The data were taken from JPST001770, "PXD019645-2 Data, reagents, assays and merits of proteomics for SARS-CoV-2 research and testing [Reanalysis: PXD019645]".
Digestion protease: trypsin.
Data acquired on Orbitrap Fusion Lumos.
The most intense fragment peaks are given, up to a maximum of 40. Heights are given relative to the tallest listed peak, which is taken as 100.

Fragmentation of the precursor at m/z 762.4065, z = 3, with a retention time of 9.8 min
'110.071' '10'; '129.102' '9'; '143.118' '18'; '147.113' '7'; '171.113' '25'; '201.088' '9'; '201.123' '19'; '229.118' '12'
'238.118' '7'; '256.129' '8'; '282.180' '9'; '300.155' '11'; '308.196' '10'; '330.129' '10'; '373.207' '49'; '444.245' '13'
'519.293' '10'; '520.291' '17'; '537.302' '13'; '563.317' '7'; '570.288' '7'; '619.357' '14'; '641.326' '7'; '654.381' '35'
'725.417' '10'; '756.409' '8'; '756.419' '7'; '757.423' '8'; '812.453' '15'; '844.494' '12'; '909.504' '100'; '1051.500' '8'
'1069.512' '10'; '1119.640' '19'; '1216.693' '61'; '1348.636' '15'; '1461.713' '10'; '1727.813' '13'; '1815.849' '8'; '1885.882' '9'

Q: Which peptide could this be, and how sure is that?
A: VAEEAGEKGPTPPLPSAPLAPEK
Estimated confidence: very strong, 99%

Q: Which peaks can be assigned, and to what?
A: y_1-H2O (129.102); a_2 (143.118); y_1 (147.113); b_2 (171.113); int(AE) (201.088); int(GPT-H2O) (238.118); int(GPT) (256.129); int(APL) (282.180); b_3 (300.155); int(PPL) (308.196); int(AEE) (330.129); y_3 (373.207); y_4 (444.245); int(PSAPLA) (537.302); int(PPLPSA) (563.317); y_6 (654.381); y_7 (725.417); y_8 (812.453); y_9 (909.504); b_11-H2O (1051.500); b_11 (1069.512); y_11 (1119.640); y_12 (1216.693)

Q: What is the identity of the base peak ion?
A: It is y_9 at m/z 909.504: the last 9 residues (PSAPLAPEK), charge 1+.

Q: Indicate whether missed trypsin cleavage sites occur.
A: Yes, 1: after K8.

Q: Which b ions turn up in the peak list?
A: b2, b3 and b11.